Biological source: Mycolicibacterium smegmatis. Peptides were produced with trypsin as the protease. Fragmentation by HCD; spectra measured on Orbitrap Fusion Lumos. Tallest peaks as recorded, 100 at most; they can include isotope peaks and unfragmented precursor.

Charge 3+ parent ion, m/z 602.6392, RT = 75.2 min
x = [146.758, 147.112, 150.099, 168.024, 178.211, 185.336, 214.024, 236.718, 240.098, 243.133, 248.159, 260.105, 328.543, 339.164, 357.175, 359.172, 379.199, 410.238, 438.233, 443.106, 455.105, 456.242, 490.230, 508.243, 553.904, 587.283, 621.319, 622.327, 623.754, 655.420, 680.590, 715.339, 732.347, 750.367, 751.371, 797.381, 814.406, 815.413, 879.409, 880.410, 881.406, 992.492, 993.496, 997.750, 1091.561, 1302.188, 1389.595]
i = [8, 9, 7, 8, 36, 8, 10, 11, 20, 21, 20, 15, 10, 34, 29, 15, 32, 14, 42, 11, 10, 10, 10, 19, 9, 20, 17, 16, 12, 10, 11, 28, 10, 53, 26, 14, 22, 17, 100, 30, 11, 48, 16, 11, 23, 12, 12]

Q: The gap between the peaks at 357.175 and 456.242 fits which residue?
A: With a residue mass of 99.068, valine (V) matches the gap of 99.067.

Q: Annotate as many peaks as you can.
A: 147.112: y1, 248.159: y2, 379.199: y3, 508.243: y4, 621.319: y5, 750.367: y6, 879.409: y7, 992.492: y8, 1091.561: y9, 357.175: b3, 456.242: b4, 587.283: b5, 715.339: b6, 814.406: b7, 490.230: y4-H2O, 240.098: b2-H2O, 339.164: b3-H2O, 438.233: b4-H2O, 797.381: b7-NH3, 243.133: int(LE), 260.105: int(MQ), 359.172: int(VMQ), 751.371: y6 iso1, 815.413: b7 iso1, 880.410: y7 iso1, 881.406: y7 iso2, 993.496: y8 iso1

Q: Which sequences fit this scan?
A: EQVVMQVLEELEMTK, 0.99

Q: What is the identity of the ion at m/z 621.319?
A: That's y5 at m/z 621.319, in other words the last 5 residues (LEMTK), charge 1+.